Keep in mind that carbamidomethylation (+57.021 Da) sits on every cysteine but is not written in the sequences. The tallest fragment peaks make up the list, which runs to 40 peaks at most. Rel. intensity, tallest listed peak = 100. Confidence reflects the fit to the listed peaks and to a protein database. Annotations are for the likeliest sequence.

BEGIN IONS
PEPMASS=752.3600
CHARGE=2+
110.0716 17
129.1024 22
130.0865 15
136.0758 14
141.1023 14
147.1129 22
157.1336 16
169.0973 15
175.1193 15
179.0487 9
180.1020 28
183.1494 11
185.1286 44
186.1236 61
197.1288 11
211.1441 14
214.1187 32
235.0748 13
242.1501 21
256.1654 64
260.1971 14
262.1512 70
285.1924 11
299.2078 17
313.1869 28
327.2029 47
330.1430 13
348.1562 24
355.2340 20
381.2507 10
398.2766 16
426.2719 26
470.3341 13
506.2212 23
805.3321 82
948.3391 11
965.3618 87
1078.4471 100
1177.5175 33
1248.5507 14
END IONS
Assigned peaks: 157.1336 a2, 175.1193 y1, 185.1286 b2, 214.1187 int. AAA, 242.1501 int. AAV, 256.1654 b3, 262.1512 y2, 299.2078 a4, 313.1869 int. AAAV, 327.2029 b4, 355.2340 int. AAVI, 398.2766 a5, 426.2719 b5, 506.2212 y4, 805.3321 y7, 948.3391 y8-17, 965.3618 y8, 1078.4471 y9, 1177.5175 y10, 1248.5507 y11
Candidate peptides:
1. LAAAVICPSDEDSR (99%)
Modifications: only the fixed ones
Monoisotopic mass: 1502.7035 Da
Precursor error: +1.3 ppm
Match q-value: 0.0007
Observed mass: 1502.705 Da
Specificity: one end was not made by the enzyme
Stretches of unproven order: L1-A2, P8-D10, E11-D12

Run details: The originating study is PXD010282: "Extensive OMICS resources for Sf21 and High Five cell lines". The study's record names Spodoptera frugiperda and Trichoplusia ni. Experimental condition: strain: Sf21; material: cells; extract: tryptic peptides, high pH reversed-phase prefractionated; method: MaxQuant Andromeda peak list, HCD FTMS. The proteins underwent trypsin digestion. Note that fragments of known charge are reported as if singly charged.